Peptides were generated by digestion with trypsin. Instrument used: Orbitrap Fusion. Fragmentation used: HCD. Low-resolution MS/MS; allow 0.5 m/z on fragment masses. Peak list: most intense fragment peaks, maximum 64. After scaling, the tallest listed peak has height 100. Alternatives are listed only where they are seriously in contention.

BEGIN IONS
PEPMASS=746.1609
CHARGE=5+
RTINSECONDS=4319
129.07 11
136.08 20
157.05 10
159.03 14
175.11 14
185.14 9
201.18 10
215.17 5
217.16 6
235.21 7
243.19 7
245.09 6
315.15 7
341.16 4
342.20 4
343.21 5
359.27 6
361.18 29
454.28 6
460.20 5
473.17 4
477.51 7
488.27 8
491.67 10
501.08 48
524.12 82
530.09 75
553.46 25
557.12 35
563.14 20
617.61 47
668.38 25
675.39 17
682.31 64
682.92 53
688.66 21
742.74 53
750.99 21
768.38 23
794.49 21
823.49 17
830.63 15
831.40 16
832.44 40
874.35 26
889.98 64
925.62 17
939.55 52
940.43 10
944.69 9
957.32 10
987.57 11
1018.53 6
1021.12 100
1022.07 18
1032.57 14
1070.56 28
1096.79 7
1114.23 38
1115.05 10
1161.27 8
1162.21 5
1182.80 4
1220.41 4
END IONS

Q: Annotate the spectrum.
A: y16(2+) = 1021.12, b6 = 682.31, y14(2+) = 889.98, prec-H2O(5+) = 742.74, y15(2+) = 939.55, b16(3+) = 617.61, y13(2+) = 832.44, y18(2+) = 1114.23, y3 = 361.18, y17(2+) = 1070.56, b5 = 553.46, y12(2+) = 768.38, b14(2+) = 794.49, b13(2+) = 750.99, b15(3+) = 563.14, imm Y = 136.08, b16(2+) or y23(3+) = 925.62, y1 = 175.11, imm W = 159.03, b18(2+) = 1032.57, a2 or y1-H2O = 157.05, b2 = 185.14, b8(2+) = 477.51, b19(2+) = 1096.79, y3-H2O = 343.21, y8(2+) = 460.20, b3 = 341.16, y19(2+) = 1182.80

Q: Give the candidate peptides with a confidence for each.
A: ALRPDEDRLSPLHSVYVDQWDWERVMGDGER
How sure: 99%

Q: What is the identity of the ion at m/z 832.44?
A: m/z 832.44 is labelled y13(2+), which refers to the last 13 residues (QWDWERVMGDGER), charge 2+.

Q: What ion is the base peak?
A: The peak at m/z 1021.12 is y16(2+): the last 16 residues (YVDQWDWERVMGDGER), charge 2+.

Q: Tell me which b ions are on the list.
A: b2, b3, b5, b6, b8, b13, b14, b15, b16, b18 and b19.